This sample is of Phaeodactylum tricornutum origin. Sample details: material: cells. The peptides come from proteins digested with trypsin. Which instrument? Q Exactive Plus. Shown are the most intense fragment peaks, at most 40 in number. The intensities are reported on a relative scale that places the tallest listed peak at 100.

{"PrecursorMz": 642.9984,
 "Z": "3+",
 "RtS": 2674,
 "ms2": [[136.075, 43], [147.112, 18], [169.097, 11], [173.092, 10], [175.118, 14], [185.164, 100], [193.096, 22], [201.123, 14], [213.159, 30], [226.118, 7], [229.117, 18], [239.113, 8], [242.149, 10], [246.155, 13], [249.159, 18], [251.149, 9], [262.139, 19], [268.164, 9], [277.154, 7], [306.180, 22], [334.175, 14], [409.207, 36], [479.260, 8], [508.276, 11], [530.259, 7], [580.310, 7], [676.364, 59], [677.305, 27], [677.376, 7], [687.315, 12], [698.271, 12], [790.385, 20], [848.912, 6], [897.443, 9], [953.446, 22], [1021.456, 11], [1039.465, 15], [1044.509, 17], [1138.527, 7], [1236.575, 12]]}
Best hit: LVEVIHTDQTDPAVFDK - 0.99
Chemical formula: C86H135N21O29
Calculated monoisotopic mass: 1925.9735 Da
Error: -0.0 ppm
Backbone bonds with an ion: 8 of 16
Protein match: 3-hydroxybutyryl-CoA dehydrogenase (PTTT1_LOCUS20315, A0A8J9TBS3)
Protein positions: 131-147
Assignments: y1 (147.11); y2 (262.14); y3 (409.21); y4 (508.28); y6 (676.36); y11 (1236.58); y12++ (687.32); b2 (213.16); y15-H2O++ (848.91); a2 (185.16); internal PA (169.10); internal VE-CO (201.12); internal VE (229.12); internal HT (239.11); internal IH (251.15); internal PAV (268.16); internal EVIH (479.26); internal PAVFD (530.26)